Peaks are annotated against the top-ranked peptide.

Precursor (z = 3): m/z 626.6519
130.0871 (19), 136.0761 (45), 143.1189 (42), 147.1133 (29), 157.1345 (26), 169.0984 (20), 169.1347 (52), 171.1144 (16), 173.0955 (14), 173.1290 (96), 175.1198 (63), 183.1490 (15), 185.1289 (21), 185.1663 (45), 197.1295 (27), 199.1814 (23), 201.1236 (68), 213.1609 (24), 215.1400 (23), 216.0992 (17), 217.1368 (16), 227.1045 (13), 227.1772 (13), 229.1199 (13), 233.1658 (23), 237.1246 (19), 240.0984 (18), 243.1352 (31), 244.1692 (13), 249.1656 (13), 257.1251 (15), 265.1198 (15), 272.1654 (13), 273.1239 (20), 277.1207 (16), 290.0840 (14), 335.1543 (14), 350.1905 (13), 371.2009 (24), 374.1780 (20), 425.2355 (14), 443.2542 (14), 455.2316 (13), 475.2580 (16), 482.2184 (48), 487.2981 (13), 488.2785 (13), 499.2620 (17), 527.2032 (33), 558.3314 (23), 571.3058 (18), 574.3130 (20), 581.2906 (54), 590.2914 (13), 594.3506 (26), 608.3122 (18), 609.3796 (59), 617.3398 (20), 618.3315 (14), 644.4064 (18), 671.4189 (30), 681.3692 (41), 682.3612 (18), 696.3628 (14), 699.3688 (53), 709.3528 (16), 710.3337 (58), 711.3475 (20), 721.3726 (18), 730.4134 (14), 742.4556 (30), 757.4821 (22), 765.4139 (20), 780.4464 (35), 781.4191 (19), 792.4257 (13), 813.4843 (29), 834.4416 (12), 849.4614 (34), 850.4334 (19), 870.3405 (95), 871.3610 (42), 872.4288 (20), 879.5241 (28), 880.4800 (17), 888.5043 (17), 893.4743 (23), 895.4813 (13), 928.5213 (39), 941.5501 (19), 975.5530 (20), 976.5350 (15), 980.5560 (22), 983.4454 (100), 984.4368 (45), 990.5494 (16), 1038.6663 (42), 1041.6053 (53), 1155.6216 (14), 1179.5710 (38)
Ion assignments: 175.1198: y1 +R; 335.1543: y2 +C(cam); 482.2184: y3 +F; 581.2906: y4 +V; 710.3337: y5 +E; 983.4454: y7 +LC(cam); 1179.5710: y9 +PV; 590.2914: y9++; 201.1236: b2 +TV; 443.2542: b4 +IE; 571.3058: b5 +Q; 699.3688: b6 +Q; 895.4813: b8 +PV; 709.3528: y11-H2O++; 425.2355: b4-H2O; 681.3692: b6-H2O; 990.5494: b9-H2O; 173.1290: a2
Candidate: TVIEQQPVLC(cam)EVFC(cam)R 99%
Modifications: carbamidomethylation on C10 and carbamidomethylation on C14
Formula: C81H132N22O25S2
Monoisotopic mass: 1876.9175 Da
Share of listed intensity explained: 28%
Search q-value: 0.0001
Order taken from the database: T1-V2, I3-E4, P7-V8, L9-C10
Looks chimeric with: LVLDAALALQAR (2+), giving 213.1609: b2; 487.2981: y4; 671.4189: y6; 742.4556: y7; 928.5213: y9; 1041.6053: y10

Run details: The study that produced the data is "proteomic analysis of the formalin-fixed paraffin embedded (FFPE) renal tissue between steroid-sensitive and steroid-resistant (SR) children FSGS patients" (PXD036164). Biological source: Homo sapiens. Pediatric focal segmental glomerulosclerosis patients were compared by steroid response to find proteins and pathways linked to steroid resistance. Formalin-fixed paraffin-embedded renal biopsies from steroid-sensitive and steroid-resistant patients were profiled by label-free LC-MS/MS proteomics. Conditions of this sample: material: kidney biopsy, formalin-fixed paraffin-embedded; clinical group: focal segmental glomerulosclerosis (children). Enzymatic digestion was performed using trypsin. Fragment spectra were generated by HCD and measured on Q Exactive HF.